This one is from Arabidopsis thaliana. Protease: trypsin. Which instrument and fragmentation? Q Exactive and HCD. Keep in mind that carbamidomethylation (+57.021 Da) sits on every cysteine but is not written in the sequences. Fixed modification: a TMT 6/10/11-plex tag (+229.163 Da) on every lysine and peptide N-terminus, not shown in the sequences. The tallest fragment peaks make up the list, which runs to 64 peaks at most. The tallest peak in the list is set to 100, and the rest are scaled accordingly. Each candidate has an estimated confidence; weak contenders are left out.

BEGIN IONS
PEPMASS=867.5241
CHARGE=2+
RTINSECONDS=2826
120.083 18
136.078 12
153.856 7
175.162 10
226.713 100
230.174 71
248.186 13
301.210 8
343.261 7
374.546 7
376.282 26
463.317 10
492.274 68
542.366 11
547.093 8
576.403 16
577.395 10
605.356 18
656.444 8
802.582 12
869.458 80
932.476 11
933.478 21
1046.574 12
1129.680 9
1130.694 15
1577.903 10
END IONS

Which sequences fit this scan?
FDLPDDLILSK (very high)

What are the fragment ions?
376.282 (y(1)), 463.317 (y(2)), 576.403 (y(3)), 802.582 (y(5)), 1129.680 (y(8)), 492.274 (b(2)), 605.356 (b(3)), 932.476 (b(6)), 120.083 (F immonium), 230.174 (cleaved tag)